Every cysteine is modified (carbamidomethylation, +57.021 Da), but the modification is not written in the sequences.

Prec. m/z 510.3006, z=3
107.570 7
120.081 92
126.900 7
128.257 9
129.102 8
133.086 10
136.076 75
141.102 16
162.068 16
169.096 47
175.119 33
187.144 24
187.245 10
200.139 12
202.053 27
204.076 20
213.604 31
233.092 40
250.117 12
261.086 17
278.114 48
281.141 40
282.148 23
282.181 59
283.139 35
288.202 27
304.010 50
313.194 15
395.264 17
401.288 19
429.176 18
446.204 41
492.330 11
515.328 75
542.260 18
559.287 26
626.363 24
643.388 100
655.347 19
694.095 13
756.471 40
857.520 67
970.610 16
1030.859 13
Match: YNPAIITLQNILR
Match probability: 99%
Mods: none; Monoisotopic mass: 1527.8773 Da; Precursor mass error: +1.7 ppm; Source protein: Oxidoreductase (HCBAA847_0254, A0AAI8MLG2); Taxon: Helicobacter cinaedi; Precursor neutral mass: 1527.880 Da; Order taken from the database: Y1-N2, P3-A4
Fragment annotation: {"Imm-Y": 136.08, "internal-PA-28": 141.10, "internal-PA": 169.10, "y1": 175.12, "a2": 250.12, "b2-17": 261.09, "b2": 278.11, "internal-PAI": 282.18, "internal-NPA": 283.14, "y2": 288.20, "internal-PAII": 395.26, "y3": 401.29, "b4-17": 429.18, "b4": 446.20, "y4": 515.33, "b5-17": 542.26, "b5": 559.29, "y5-17": 626.36, "y5": 643.39, "b6-17": 655.35, "y6": 756.47, "y7": 857.52, "y8": 970.61}

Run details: Organism: Helicobacter cinaedi CCUG 18818 = ATCC BAA-847. The sample: strain: ATCC BAA-847. Digested with trypsin. Instrument used: Q Exactive HF.